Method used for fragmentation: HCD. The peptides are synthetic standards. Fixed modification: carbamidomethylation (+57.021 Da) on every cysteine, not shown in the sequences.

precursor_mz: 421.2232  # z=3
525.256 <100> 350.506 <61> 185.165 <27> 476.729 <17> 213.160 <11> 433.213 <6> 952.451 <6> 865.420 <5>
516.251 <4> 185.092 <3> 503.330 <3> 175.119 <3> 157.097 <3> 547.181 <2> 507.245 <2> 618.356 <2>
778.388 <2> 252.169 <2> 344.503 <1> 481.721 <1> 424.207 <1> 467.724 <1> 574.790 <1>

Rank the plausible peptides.
IVPSSCDSLKR
Conf.: confident

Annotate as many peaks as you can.
157.097 [PS-CO internal], 175.119 [y_1], 185.092 [PS internal], 185.165 [a_2], 213.160 [b_2], 252.169 [y_4^2], 350.506 [y_9^3], 424.207 [y_7-H2O^2], 433.213 [y_7^2], 467.724 [y_8-H2O^2], 476.729 [y_8^2], 503.330 [y_4], 516.251 [y_9-H2O^2], 525.256 [y_9^2], 547.181 [PSSCD internal], 574.790 [y_10^2], 618.356 [y_5], 778.388 [y_6], 865.420 [y_7], 952.451 [y_8]